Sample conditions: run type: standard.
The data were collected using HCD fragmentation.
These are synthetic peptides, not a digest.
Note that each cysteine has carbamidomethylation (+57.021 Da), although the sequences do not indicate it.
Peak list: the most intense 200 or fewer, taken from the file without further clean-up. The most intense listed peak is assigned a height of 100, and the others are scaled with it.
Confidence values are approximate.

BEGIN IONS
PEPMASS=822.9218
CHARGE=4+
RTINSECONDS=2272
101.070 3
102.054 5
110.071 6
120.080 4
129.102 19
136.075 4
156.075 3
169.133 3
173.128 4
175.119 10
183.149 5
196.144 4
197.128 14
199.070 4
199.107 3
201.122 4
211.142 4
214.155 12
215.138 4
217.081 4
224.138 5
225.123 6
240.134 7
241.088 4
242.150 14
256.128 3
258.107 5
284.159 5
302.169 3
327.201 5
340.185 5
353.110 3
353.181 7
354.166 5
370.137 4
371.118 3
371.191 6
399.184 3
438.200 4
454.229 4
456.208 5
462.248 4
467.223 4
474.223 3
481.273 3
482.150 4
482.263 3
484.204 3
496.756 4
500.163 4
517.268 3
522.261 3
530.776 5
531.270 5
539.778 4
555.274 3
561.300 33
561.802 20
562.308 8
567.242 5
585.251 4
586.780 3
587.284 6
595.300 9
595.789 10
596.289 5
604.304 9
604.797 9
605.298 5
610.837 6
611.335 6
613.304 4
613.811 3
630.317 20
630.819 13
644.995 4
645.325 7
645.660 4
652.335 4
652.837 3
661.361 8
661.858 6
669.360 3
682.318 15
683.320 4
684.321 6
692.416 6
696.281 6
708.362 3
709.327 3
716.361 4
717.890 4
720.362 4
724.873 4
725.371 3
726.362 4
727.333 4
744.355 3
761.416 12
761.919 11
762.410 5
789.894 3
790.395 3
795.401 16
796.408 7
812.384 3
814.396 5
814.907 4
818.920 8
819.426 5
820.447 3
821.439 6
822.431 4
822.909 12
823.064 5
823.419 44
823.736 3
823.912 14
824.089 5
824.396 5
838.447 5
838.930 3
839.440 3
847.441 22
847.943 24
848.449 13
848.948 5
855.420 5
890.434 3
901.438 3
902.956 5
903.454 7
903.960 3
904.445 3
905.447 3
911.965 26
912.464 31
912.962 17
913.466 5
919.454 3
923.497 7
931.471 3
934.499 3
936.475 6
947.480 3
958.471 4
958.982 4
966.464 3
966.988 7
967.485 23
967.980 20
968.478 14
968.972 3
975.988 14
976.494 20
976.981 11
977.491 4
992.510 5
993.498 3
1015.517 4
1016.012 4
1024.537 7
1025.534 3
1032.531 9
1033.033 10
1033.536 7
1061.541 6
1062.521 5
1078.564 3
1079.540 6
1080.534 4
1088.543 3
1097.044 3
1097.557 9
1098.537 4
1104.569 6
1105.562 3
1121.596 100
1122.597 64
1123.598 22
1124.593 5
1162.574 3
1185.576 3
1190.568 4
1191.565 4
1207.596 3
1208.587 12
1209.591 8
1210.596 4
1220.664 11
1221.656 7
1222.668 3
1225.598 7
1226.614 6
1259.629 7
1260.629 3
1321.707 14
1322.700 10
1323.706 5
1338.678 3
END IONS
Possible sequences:
* QLEKPLENGSELQEGDSLTVPTKLSQYER (confident)
Modifications: none
Theoretical neutral mass: 3287.6521 Da
Precursor error: +1.8 ppm
Share of listed intensity explained: 66%
Precursor neutral mass: 3287.658 Da
Stretches of unproven order: Q1-L2, K4-S10, S25-Q26, Y27-E28
Peaks accounted for: a1 (101.070), immonium E (102.054), immonium Y (136.075), VP-CO internal (169.133), SL-CO internal (173.128), y1 (175.119), PL-CO internal (183.149), VP internal (197.128), SE-H2O internal (199.070), PT internal (199.107), SL internal (201.122), PL internal (211.142), a2 (214.155), LT internal (215.138), SE internal (217.081), b2-H2O (224.138), b2-NH3 (225.123), b2 (242.150), QE internal (258.107), SLT-H2O internal (284.159), SLT internal (302.169), PTK internal (327.201), PLE internal (340.185), b3-H2O (353.181), b3-NH3 (354.166), b3 (371.191), PLEN internal (454.229), y7^2+ (462.248), y3 (467.223), b4-H2O (481.273), b4-NH3 (482.263), b9-NH3^2+ (496.756), b10-H2O^2+ (539.778), y9^2+ (561.300), y9^2+ iso1 (561.802), y9^2+ iso2 (562.308), b11-H2O^2+ (604.304), b11-NH3^2+ (604.797), b11-NH3^2+ iso1 (605.298), y10^2+ (610.837), y10^2+ iso1 (611.335), b11^2+ (613.304), b11^2+ iso1 (613.811), y11^2+ (661.361), y11^2+ iso1 (661.858), y5 (682.318), y5 iso1 (683.320), y12^2+ (717.890), b13-H2O^2+ (724.873), b13-H2O^2+ iso1 (725.371), y13^2+ (761.416), y13^2+ iso1 (761.919), b14-NH3^2+ (789.894), b14-NH3^2+ iso1 (790.395), y6 (795.401), y6 iso1 (796.408), y14^2+ (818.920), y14^2+ iso1 (819.426), b7-H2O (820.447), y15-H2O^2+ (838.447), y15-NH3^2+ (838.930), y15^2+ (847.441), y15^2+ iso1 (847.943), y15^2+ iso2 (848.449), y15^2+ iso3 (848.948), y16-H2O^2+ (902.956), y16-NH3^2+ (903.454), y16-NH3^2+ iso1 (903.960), y16^2+ (911.965), y16^2+ iso1 (912.464), y16^2+ iso2 (912.962), y16^2+ iso3 (913.466), y7 (923.497), b8-H2O (934.499), y17-H2O^2+ (966.988), y17-NH3^2+ (967.485), y17-NH3^2+ iso1 (967.980), y17-NH3^2+ iso2 (968.478), y17-NH3^2+ iso3 (968.972), y17^2+ (975.988), y17^2+ iso1 (976.494), b9-NH3 (992.510), y8 (1024.537), y8 iso1 (1025.534), y18^2+ (1032.531), y18^2+ iso1 (1033.033), y18^2+ iso2 (1033.536), b10-H2O (1078.564), b10-NH3 (1079.540), y19-NH3^2+ (1088.543), y19^2+ (1097.044), y9-NH3 (1104.569), y9 (1121.596), y9 iso1 (1122.597), y9 iso2 (1123.598), y9 iso3 (1124.593), b11-H2O (1207.596), b11-NH3 (1208.587), b11-NH3 iso1 (1209.591), b11-NH3 iso2 (1210.596), y10 (1220.664), b11 (1225.598), y11 (1321.707), y11 iso1 (1322.700), y11 iso2 (1323.706), b12 (1338.678)